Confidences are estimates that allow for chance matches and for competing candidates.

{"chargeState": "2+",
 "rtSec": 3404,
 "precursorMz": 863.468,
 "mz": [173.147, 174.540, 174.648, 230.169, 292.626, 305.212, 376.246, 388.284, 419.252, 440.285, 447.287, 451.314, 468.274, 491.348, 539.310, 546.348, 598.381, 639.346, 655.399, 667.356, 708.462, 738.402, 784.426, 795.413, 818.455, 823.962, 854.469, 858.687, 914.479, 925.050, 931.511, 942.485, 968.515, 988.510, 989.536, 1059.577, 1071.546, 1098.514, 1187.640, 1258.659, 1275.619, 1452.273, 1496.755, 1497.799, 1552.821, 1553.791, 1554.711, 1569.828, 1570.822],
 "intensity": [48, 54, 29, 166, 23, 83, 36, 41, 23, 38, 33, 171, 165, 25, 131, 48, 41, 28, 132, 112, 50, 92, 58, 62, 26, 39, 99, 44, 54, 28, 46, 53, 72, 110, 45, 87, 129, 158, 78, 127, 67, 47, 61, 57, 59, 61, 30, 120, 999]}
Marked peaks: tag ion at 305.212; a1+ at 440.285; y1+ at 451.314; b1+ at 468.274; b2+ at 539.310; y2+ at 598.381; y3+ at 655.399; b3+ at 667.356; b4+ at 738.402; b5+ at 795.413; precursor-H2O++ at 854.469; y5-NH3+ at 914.479; y5+ at 931.511; b6+ at 942.485; y7+ at 1059.577; b7+ at 1071.546; y8+ at 1187.640; y9+ at 1258.659; b9+ at 1275.619
Ranking: {"(+304.21)-YAQAGFEGFK(+304.21)": "99%"}
Calculated monoisotopic mass: 1724.9383 Da
Matched intensity: 40%
Residues whose order the peaks leave open: none

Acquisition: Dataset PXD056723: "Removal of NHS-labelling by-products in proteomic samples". Species listed for the study: Homo sapiens and Bos taurus. The peptides come from proteins digested with trypsin. These are HCD spectra acquired on Orbitrap Ascend.